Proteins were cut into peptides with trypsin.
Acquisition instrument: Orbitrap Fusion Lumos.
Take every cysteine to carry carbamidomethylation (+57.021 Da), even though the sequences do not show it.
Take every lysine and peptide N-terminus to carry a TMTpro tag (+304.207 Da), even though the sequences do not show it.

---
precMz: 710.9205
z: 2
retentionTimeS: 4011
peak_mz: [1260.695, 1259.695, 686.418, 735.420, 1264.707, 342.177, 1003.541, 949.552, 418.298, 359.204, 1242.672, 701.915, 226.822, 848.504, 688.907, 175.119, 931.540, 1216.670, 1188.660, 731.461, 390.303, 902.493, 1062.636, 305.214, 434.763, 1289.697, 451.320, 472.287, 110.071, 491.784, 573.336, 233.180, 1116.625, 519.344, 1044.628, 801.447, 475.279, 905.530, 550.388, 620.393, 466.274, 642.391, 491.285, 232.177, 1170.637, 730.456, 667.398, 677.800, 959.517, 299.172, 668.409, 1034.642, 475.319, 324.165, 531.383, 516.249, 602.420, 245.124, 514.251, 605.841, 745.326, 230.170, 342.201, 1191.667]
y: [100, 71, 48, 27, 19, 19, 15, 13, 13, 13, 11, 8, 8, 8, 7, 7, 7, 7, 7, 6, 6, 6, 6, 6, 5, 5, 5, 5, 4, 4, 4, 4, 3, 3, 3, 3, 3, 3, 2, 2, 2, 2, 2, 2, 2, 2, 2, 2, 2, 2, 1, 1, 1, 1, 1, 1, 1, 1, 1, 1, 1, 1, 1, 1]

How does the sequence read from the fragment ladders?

Neutral precursor mass: 1419.826 Da, from m/z 710.9205 at charge 2+.

Reading the y ions from the C-terminus, with water plus a proton (19.018) as the start:
y1 175.119: +156.101 = R
y3 359.204: +184.085 = maybe P + S; order not shown
y4 472.287: +113.083 = L/I
y5 573.336: +101.049 = T
y6 686.418: +113.082 = L/I
y7 801.447: +115.029 = D
y8 902.493: +101.046 = T
y9 1003.541: +101.048 = T
Mass difference, last y ion to MH+: 417.29 = L/I with the terminal +304.21

Series: b; read from: N-terminus; start: a proton (1.007):
b1 418.298: +417.291 = L/I with the terminal +304.21
b2 519.344: +101.046 = T
b3 620.393: +101.049 = T
b4 735.420: +115.027 = D
b5 848.504: +113.084 = L/I
b6 949.552: +101.048 = T
b7 1062.636: +113.084 = L/I
Last b -> MH+ - H2O (whole peptide): 340.19 = an unresolved gap

Sequence with mass gaps: LTTDLTL[184.085]R. Each L may be isoleucine.

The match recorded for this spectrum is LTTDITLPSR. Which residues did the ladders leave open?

PS accounts for the 184.085 gap (calc. 184.085).
Its calculated mass is 1419.826 Da, and the precursor gives 1419.826.

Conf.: almost certain, 99%
Assignments:
y1 175.12
y2-NH3 245.12
tag ion 305.21
y3-NH3 342.18
y3 359.20
a1 390.30
b1 418.30
y4 472.29
b2 519.34
y5 573.34
b3 620.39
y6-H2O 668.41
y6 686.42
parent-H2O++ 701.92
b4 735.42
y7 801.45
b5 848.50
y8 902.49
b6-H2O 931.54
b6 949.55
y9 1003.54
a7 1034.64
b7-H2O 1044.63
b7 1062.64